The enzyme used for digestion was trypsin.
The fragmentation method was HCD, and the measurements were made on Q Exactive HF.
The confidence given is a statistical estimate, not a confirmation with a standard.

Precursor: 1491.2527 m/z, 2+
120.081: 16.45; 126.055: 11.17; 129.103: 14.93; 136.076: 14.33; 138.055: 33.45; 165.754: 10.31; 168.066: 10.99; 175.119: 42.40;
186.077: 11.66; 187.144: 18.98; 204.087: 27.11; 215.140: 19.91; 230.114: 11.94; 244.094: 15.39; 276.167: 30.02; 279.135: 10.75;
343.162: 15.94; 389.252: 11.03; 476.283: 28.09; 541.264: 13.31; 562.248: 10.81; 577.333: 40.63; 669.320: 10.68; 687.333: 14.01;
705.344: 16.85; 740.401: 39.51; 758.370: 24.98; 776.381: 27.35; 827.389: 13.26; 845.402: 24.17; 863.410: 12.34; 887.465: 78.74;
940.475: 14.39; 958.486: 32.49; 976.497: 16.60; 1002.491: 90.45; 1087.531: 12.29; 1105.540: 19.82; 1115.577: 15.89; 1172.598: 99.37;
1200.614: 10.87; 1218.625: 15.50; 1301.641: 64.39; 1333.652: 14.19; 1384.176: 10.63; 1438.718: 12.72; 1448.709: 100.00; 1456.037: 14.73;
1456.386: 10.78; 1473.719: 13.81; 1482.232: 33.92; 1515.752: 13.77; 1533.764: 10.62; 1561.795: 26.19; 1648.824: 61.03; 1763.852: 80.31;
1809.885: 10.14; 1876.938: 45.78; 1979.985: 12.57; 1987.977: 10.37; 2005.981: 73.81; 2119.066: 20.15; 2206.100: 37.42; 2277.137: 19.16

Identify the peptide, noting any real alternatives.
TLSSSTQASIEIDSLFEGIDFYTSITR
ID confidence: firm, 99%

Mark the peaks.
175.119 y(1) +R, 276.167 y(2) +T, 389.252 y(3) +I, 476.283 y(4) +S, 577.333 y(5) +T, 740.401 y(6) +Y, 887.465 y(7) +F, 1002.491 y(8) +D, 1115.577 y(9) +I, 1172.598 y(10) +G, 1301.641 y(11) +E, 1448.709 y(12) +F, 1561.795 y(13) +L, 1648.824 y(14) +S, 1763.852 y(15) +D, 1876.938 y(16) +I, 2005.981 y(17) +E, 2119.066 y(18) +I, 2206.100 y(19) +S, 2277.137 y(20) +A, 1384.176 y(25)++, 215.140 b(2) +TL, 705.344 b(7), 776.381 b(8) +A, 863.410 b(9) +S, 976.497 b(10) +I, 1105.540 b(11) +E, 1218.625 b(12) +I, 1333.652 b(13) +D, 1533.764 b(15) +SL, 1809.885 b(17) +FE, 1979.985 b(19) +GI, 1987.977 y(17)-H2O, 687.333 b(7)-H2O, 758.370 b(8)-H2O, 845.402 b(9)-H2O, 958.486 b(10)-H2O, 1087.531 b(11)-H2O, 1200.614 b(12)-H2O, 1515.752 b(15)-H2O, 187.144 a(2), 1482.232 parent-H2O++, 230.114 int TQ, 120.081 imm F, 136.076 imm Y

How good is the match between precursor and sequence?
The calculated m/z comes out at 1491.2349, for an error of +11.9 ppm.

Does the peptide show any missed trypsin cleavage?
Zero.

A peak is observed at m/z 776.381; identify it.
m/z 776.381 is labelled b(8), which refers to the first 8 residues (TLSSSTQA), charge 1+.